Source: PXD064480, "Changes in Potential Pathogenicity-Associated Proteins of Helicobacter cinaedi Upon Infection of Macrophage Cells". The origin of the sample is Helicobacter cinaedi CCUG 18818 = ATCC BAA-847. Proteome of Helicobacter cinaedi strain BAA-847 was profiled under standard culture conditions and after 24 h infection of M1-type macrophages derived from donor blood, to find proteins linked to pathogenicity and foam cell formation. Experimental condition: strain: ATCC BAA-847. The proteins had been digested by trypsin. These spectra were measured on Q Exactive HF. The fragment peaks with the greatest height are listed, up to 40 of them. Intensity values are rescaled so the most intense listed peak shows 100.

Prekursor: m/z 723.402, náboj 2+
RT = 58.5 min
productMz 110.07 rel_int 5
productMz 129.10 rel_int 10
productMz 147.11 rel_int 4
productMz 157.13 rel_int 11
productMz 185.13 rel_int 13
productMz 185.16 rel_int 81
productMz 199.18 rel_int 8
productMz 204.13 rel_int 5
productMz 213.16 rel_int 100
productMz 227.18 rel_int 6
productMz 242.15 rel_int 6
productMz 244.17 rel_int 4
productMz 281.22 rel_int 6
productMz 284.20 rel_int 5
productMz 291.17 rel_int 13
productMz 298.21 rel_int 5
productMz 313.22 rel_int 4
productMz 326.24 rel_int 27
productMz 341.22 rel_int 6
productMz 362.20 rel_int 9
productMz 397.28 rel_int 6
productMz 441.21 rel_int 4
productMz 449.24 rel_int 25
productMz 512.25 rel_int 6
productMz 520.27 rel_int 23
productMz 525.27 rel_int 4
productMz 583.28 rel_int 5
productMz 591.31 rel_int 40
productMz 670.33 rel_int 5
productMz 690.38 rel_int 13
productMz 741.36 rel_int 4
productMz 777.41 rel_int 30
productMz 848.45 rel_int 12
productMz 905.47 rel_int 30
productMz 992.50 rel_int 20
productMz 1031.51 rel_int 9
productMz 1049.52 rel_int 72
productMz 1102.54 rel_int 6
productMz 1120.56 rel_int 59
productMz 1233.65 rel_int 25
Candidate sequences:
* VIIAGSGASVAASASGK - near certain
Calculated mass: 1444.7886 Da
Share of listed intensity explained: 92%
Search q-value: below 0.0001
Measured neutral mass: 1444.789 Da
Residues the ladder does not order: V1-I2
Peaks accounted for:
y1-H2O	129.10
y1	147.11
internal IA-CO	157.13
internal IA	185.13
a2	185.16
internal II-CO	199.18
y2	204.13
b2	213.16
internal II	227.18
internal IAG	242.15
y3	291.17
internal IIA	298.21
b3	326.24
y4	362.20
b4	397.28
y5	449.24
y6	520.27
y7	591.31
y8	690.38
y9	777.41
y10	848.45
y11	905.47
y12	992.50
y13-H2O	1031.51
y13	1049.52
y14-H2O	1102.54
y14	1120.56
y15	1233.65